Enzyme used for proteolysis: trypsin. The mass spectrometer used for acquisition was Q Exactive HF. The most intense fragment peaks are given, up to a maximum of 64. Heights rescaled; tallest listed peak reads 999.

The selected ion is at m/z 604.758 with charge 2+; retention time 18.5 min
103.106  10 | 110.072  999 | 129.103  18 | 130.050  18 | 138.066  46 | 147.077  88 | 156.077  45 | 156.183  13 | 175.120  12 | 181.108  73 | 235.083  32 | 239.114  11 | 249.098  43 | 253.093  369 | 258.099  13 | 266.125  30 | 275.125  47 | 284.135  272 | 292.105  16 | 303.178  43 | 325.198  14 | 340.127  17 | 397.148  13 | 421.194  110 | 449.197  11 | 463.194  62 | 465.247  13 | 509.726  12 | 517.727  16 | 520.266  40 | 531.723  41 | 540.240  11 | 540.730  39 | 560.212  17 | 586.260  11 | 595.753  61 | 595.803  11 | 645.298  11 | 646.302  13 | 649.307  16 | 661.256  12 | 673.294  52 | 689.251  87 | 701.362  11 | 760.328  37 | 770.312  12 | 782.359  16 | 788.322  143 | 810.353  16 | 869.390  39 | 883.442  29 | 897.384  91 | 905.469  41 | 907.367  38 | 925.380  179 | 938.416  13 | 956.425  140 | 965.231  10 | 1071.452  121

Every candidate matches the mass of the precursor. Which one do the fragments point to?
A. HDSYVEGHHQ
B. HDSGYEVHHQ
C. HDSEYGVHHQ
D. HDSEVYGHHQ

B, that is, HDSGYEVHHQ.

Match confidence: 99%
What each peak is:
110.072: immonium H
130.050: y1-NH3
147.077: y1
235.083: b2-H2O
253.093: b2
266.125: y2-H2O
275.125: int(HH)
284.135: y2
340.127: b3
397.148: b4
421.194: y3
463.194: b8++
520.266: y4
531.723: b9++
560.212: b5
595.753: precursor-H2O++
649.307: y5
661.256: a6
689.251: b6
760.328: a7
770.312: b7-H2O
788.322: b7
869.390: y7
897.384: a8
907.367: b8-H2O
925.380: b8
938.416: y8-H2O
956.425: y8
1071.452: y9